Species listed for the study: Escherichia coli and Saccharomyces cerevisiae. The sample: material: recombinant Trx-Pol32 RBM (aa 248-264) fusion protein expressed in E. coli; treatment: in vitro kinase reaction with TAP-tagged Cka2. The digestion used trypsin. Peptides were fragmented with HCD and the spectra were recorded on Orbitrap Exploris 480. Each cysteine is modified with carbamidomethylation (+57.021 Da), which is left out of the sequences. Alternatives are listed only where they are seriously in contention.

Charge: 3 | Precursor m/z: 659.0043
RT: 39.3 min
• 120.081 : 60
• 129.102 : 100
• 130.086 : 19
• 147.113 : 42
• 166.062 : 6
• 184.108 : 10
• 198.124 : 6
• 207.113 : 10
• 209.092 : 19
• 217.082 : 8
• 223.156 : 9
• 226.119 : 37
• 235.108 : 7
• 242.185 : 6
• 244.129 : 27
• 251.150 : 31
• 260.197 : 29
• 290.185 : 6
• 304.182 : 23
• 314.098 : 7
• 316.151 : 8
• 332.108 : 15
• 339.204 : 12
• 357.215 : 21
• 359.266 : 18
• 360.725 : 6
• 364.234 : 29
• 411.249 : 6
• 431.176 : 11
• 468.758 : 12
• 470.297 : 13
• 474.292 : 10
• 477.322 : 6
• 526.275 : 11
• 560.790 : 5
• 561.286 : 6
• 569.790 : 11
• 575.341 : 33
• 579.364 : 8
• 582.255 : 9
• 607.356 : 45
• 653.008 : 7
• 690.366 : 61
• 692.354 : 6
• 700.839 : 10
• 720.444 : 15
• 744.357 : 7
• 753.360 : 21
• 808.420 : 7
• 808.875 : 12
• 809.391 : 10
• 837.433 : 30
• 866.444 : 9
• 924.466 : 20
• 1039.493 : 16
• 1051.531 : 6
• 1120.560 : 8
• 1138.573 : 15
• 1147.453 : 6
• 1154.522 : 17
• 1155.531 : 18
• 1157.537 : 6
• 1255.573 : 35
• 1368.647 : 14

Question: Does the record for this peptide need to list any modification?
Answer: No.

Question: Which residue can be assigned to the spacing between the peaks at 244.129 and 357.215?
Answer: Observed difference: 113.086. Matching residue: leucine or isoleucine (L/I). Residue mass: 113.084.

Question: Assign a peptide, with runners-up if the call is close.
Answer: DKIIHLTDDSFDTDVLK [0.99]

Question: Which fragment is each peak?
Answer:
120.081 immonium F
129.102 y(1)-18
130.086 y(1)-17
147.113 y(1)
207.113 internal-SF-28
217.082 internal-TD
223.156 internal-IH-28
226.119 b(2)-18
235.108 internal-SF
242.185 y(2)-18
244.129 b(2)
251.150 internal-IH
260.197 y(2)
304.182 b(5)(2+)
314.098 internal-TDD-18
316.151 internal-TDV
332.108 internal-TDD
339.204 b(3)-18
357.215 b(3)
359.266 y(3)
360.725 b(6)(2+)
364.234 internal-IIH
411.249 b(7)(2+)
431.176 internal-DTDV
468.758 b(8)(2+)
470.297 b(4)
474.292 y(4)
477.322 internal-IIHL
526.275 b(9)(2+)
560.790 b(10)-18(2+)
569.790 b(10)(2+)
575.341 y(5)
579.364 a(5)
607.356 b(5)
653.008 precursor-18(3+)
690.366 y(6)
700.839 b(12)(2+)
720.444 b(6)
744.357 y(13)-18(2+)
753.360 y(13)(2+)
808.875 b(14)(2+)
837.433 y(7)
866.444 y(15)(2+)
924.466 y(8)
1039.493 y(9)
1120.560 b(10)-18
1138.573 b(10)
1154.522 y(10)
1155.531 y(10) isotope
1255.573 y(11)
1368.647 y(12)

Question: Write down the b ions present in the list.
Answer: b2, b3, b4, b5, b6, b7, b8, b9, b10, b12 and b14.

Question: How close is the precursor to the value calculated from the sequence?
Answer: m/z (calc) = 659.0055; error = -1.8 ppm.